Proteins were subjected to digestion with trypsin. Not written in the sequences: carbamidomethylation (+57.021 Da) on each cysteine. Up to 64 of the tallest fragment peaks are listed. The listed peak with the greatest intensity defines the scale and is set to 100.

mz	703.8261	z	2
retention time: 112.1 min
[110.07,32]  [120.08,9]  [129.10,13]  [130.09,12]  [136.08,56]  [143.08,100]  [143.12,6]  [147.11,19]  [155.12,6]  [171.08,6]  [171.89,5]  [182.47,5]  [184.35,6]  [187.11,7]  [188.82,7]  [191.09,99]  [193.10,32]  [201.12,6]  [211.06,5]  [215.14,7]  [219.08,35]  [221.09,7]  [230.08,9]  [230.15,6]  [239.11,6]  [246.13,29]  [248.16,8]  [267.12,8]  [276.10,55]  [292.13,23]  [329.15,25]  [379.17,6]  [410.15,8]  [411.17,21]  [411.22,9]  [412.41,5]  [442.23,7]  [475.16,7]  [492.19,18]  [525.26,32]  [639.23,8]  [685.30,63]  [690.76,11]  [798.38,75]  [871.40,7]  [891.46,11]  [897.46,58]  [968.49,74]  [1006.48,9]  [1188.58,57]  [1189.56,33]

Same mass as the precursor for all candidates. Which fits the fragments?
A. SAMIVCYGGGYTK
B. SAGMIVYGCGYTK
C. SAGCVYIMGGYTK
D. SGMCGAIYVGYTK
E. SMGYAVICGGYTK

Answer E: SMGYAVICGGYTK.

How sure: 99%
Explained peaks:
129.10 y1-H2O
130.09 y1-NH3
136.08 Imm-Y
147.11 y1
191.09 a2
193.10 GY-CO internal
219.08 b2
221.09 GY internal
230.15 y2-H2O
248.16 y2
276.10 b3
292.13 GYA internal
411.22 y3
492.19 b5-H2O
525.26 y5
685.30 y6
798.38 y7
897.46 y8
968.49 y9
1188.58 y11